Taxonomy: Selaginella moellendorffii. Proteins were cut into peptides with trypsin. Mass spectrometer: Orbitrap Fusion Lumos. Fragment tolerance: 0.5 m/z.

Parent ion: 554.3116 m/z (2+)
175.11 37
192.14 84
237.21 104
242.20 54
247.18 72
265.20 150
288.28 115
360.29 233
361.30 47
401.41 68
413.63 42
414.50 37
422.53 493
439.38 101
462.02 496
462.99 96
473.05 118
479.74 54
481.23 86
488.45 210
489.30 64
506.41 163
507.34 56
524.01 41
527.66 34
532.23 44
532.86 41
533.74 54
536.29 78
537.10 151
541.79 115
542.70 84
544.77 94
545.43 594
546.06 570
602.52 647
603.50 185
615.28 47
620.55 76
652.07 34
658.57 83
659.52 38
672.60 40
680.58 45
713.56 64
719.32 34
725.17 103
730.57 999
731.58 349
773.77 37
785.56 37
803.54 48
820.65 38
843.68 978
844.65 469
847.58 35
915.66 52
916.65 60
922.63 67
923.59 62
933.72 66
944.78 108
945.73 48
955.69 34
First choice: YTIQNSLLR
Reliability: 99%
Theoretical neutral mass: 1106.6084 Da; Error: +0.2 ppm; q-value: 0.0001; Observed mass: 1106.609 Da
Explained peaks: {"y1": 175.11, "a2": 237.21, "b2-H2O": 247.18, "b2": 265.20, "y2": 288.28, "b3-H2O": 360.29, "y3": 401.41, "y7++": 422.53, "y8++": 473.05, "y4": 488.45, "b4": 506.41, "b4 13C": 507.34, "p-H2O++": 545.43, "y5": 602.52, "y5 13C": 603.50, "b5": 620.55, "y6-NH3": 713.56, "y6": 730.57, "y6 13C": 731.58, "b7-NH3": 803.54, "b7": 820.65, "y7": 843.68, "y7 13C": 844.65, "b8-H2O": 915.66, "b8-NH3": 916.65, "b8": 933.72, "y8": 944.78, "y8 13C": 945.73}